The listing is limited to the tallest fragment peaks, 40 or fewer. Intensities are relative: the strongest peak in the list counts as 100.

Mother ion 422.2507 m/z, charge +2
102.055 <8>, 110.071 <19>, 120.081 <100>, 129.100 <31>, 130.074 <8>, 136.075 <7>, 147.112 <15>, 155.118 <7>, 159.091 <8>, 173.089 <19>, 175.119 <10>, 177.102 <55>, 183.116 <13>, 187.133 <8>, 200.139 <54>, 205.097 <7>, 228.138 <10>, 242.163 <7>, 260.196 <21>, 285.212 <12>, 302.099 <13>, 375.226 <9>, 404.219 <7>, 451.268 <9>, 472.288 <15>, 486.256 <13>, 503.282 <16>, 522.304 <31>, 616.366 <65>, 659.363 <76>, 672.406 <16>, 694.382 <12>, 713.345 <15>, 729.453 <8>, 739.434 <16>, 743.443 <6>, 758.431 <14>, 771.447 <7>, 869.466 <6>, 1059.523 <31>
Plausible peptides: {"NLLQDLK": "firm"}
Modified residues: none
Chemical formula: C37H66N10O12
Monoisotopic mass: 842.4862 Da
Matched intensity: 27%
Bonds covered: 6 of 6
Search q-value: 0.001
Measured neutral mass: 842.487 Da
Residues whose order the peaks leave open: none
Fragment assignments: 147.112 y1; 200.139 a2; 228.138 b2; 260.196 y2; 375.226 y3; 451.268 b4-H2O; 486.256 y4-NH3; 503.282 y4; 616.366 y5; 729.453 y6

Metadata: Protease for the digest: trypsin.